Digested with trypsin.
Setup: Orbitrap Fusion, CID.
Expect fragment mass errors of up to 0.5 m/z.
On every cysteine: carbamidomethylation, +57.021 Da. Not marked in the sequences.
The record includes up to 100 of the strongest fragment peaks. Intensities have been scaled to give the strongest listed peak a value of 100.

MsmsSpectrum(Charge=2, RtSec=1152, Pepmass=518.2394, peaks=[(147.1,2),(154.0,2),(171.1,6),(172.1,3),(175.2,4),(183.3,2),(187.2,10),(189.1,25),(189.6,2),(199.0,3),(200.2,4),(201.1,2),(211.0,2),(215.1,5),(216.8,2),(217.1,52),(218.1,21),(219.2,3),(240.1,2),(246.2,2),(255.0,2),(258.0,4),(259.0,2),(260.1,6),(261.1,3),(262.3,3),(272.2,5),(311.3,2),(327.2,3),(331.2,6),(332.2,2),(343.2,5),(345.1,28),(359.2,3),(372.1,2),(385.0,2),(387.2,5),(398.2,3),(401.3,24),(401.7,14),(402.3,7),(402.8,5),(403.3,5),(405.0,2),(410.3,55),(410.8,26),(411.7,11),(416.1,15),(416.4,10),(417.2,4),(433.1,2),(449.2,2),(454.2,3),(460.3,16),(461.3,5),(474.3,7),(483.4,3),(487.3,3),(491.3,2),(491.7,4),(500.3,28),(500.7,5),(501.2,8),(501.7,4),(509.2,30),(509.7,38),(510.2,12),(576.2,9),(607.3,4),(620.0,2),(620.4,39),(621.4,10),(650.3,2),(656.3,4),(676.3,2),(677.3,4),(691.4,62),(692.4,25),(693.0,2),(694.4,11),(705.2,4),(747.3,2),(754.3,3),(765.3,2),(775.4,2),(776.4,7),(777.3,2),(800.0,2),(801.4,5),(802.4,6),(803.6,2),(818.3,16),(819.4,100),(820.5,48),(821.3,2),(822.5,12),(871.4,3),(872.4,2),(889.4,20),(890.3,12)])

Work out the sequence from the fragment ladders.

Precursor: m/z 518.2394; charge: 2+; neutral mass: 1034.464 Da.

y series, read from the C-terminus, beginning at water plus a proton (19.018):
y1 147.1: +128.1 = K/Q
y3 331.2: +184.1 = a mass that would fit A + L/I, or P + S
y4 460.3: +129.1 = E
y5 620.4: +160.1 = C(+57.02)
y6 691.4: +71.0 = A
y7 819.4: +128.0 = K/Q
From the final y ion to the whole peptide (MH+): 216.1 = a mass that would fit D + T, or E + S

Start at 1.007 (a proton) and follow the b series from the N-terminus:
b2 217.1: +216.1 = a mass that would fit D + T, or E + S
b3 345.1: +128.0 = K/Q
b4 416.1: +71.0 = A
b5 576.2: +160.1 = C(+57.02)
b6 705.2: +129.0 = E
b7 818.3: +113.1 = L/I
b8 889.4: +71.1 = A
Last b ion to whole peptide (MH+, less water): 128.1 = K/Q

Putting the steps together: <216.1>(K/Q)ACELA(K/Q). This is not a full sequence. Read L as L or I.

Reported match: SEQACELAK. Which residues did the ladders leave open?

SE weighs 216.075, for the gap of 216.1.
The peptide's calculated mass is 1034.470 Da.

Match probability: 0.99
Annotated peaks:
147.1: y1
189.1: a2
199.0: b2-H2O
217.1: b2
331.2: y3
345.1: b3
398.2: b4-H2O
401.3: y7-H2O^2
410.3: y7^2
416.1: b4
460.3: y4
461.3: y4 M+1
509.7: p-H2O^2
576.2: b5
620.4: y5
621.4: y5 M+1
677.3: a6
691.4: y6
692.4: y6 M+1
705.2: b6
802.4: y7-NH3
818.3: b7
819.4: y7
820.5: y7 M+1
871.4: b8-H2O
889.4: b8
890.3: b8 M+1